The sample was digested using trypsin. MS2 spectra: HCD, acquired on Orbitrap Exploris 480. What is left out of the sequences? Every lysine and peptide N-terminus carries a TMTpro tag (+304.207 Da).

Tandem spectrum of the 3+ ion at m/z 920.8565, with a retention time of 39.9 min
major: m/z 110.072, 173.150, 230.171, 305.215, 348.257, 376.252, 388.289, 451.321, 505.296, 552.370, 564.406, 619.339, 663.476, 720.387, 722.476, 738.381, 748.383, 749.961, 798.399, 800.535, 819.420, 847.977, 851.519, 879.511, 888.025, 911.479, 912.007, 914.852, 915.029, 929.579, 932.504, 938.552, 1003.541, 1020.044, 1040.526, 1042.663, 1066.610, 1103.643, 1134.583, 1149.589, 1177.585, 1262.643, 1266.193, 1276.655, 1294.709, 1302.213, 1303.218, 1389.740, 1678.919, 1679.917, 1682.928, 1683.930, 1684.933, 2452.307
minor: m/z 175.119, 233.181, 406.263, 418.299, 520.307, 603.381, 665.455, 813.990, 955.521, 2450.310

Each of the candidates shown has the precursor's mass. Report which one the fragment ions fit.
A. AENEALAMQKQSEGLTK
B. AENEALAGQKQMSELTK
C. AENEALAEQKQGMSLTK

Choice A, AENEALAMQKQSEGLTK.

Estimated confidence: confident
Ion assignments:
* 451.32 = y1+
* 819.42 = b5+
* 1003.54 = b7+
* 932.50 = b6+
* 722.48 = y4+
* 305.22 = tag ion
* 552.37 = y2+
* 748.38 = b4+
* 938.55 = y6+
* 376.25 = b1+
* 505.30 = b2+
* 912.01 = b11++
* 1134.58 = b8+
* 619.34 = b3+
* 847.98 = b10++
* 1066.61 = y7+
* 851.52 = y5+
* 1020.04 = b13++
* 879.51 = y10++
* 1262.64 = b9+
* 720.39 = a4+
* 749.96 = y8++
* 914.85 = parent-H2O+++
* 348.26 = a1+
* 915.03 = y11++
* 665.46 = y3+
* 813.99 = y9++
* 955.52 = b12++